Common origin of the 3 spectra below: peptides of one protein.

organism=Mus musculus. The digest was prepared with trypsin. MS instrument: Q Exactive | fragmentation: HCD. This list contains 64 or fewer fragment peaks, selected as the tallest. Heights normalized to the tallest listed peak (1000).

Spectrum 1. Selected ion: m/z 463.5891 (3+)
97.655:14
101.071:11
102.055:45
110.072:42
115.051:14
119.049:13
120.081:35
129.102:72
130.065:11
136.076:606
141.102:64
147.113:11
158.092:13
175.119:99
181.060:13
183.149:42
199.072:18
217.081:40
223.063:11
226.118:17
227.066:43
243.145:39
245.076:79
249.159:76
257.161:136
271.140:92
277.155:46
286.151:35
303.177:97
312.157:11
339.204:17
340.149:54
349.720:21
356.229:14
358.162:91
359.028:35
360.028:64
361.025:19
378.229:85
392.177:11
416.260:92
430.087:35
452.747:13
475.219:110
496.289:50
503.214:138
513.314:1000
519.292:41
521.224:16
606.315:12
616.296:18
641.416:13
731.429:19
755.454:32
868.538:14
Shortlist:
* EDLYLK[GG]PIQR - very high, 99%
Peak labels: 513.31 -> y4, 136.08 -> immonium Y, 503.21 -> b4-H2O, 257.16 -> y4 2+, 175.12 -> y1, 303.18 -> y2, 416.26 -> y3, 358.16 -> b3, 378.23 -> y5 2+, 245.08 -> b2, 249.16 -> internal-LY-CO, 340.15 -> b3-H2O, 496.29 -> y4-NH3, 277.16 -> internal-LY, 102.06 -> a1, 227.07 -> b2-H2O, 519.29 -> internal-YLK[GG], 217.08 -> a2, 286.15 -> y2-NH3, 755.45 -> y5, 616.30 -> b5-H2O, 339.20 -> internal-PIQ, 521.22 -> b4, 356.23 -> internal-LK[GG], 868.54 -> y6, 158.09 -> y1-NH3, 101.07 -> immonium Q

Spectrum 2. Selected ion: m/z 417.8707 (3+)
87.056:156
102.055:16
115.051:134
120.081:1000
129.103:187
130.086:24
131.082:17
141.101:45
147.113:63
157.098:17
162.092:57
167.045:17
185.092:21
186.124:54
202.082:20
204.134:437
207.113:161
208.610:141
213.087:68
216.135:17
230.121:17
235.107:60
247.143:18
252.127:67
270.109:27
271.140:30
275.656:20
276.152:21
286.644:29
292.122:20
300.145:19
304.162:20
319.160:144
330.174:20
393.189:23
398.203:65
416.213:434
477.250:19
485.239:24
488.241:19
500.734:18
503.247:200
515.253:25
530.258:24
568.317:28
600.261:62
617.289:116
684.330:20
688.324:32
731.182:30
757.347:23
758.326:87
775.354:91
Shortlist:
* FSK[GG]SANSPDGK - very high, 99%
Peak labels: 120.08 -> immonium F, 204.13 -> y2, 416.21 -> y4, 503.25 -> y5, 129.10 -> y1-H2O, 207.11 -> a2, 87.06 -> immonium N, 319.16 -> y3, 208.61 -> y4 2+, 617.29 -> y6, 775.35 -> y8, 758.33 -> y8-NH3, 213.09 -> internal-PD, 252.13 -> y5 2+, 398.20 -> y4-H2O, 147.11 -> y1, 600.26 -> y6-NH3, 235.11 -> b2, 186.12 -> y2-H2O, 688.32 -> y7, 270.11 -> internal-PDG, 130.09 -> y1-NH3, 485.24 -> y5-H2O, 757.35 -> y8-H2O, 185.09 -> internal-SP, 330.17 -> internal-SK[GG], 202.08 -> internal-NS, 300.15 -> y6-H2O 2+, 477.25 -> b3, 500.73 -> y9-NH3 2+, 157.10 -> internal-SP-CO, 230.12 -> b3-H2O 2+

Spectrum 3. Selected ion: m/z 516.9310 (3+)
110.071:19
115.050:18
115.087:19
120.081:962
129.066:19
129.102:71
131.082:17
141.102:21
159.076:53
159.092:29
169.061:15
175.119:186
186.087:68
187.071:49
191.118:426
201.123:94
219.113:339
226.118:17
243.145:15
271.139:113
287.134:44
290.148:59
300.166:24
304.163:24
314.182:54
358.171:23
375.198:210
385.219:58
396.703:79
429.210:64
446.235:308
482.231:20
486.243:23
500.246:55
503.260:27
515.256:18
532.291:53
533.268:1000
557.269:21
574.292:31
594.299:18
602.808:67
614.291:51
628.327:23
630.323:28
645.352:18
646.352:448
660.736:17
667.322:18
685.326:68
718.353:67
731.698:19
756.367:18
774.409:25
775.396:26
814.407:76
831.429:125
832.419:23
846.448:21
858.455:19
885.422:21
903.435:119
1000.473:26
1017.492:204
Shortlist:
* FAAK[GG]GEGQLSAAER - very high, 99%
Peak labels: 533.27 -> y5, 120.08 -> immonium F, 646.35 -> y6, 191.12 -> a2, 219.11 -> b2, 446.24 -> y4, 375.20 -> y3, 1017.49 -> y10, 175.12 -> y1, 831.43 -> y8, 903.44 -> b8, 201.12 -> internal-LS, 814.41 -> y8-NH3, 186.09 -> internal-GQ, 718.35 -> b6, 429.21 -> y4-NH3, 290.15 -> b3, 385.22 -> internal-AAK[GG], 500.25 -> b9-NH3 2+, 314.18 -> internal-AK[GG], 532.29 -> b4, 159.08 -> internal-SA, 187.07 -> internal-GE, 287.13 -> y2-NH3, 630.32 -> y11 2+, 1000.47 -> y10-NH3, 774.41 -> y7, 300.17 -> internal-K[GG]G, 304.16 -> y2, 358.17 -> y3-NH3, 885.42 -> b8-H2O, 515.26 -> b4-NH3, 131.08 -> internal-SA-CO, 169.06 -> internal-GE-H2O

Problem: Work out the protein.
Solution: Elongation factor 2 (Eef2, P58252).

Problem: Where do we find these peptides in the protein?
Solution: FAAKGEGQLSAAER (236-249), FSKSANSPDGK (273-283), EDLYLKPIQR (440-449).

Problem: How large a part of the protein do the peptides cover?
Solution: The coverage comes to 35 of 858 residues, or 4%.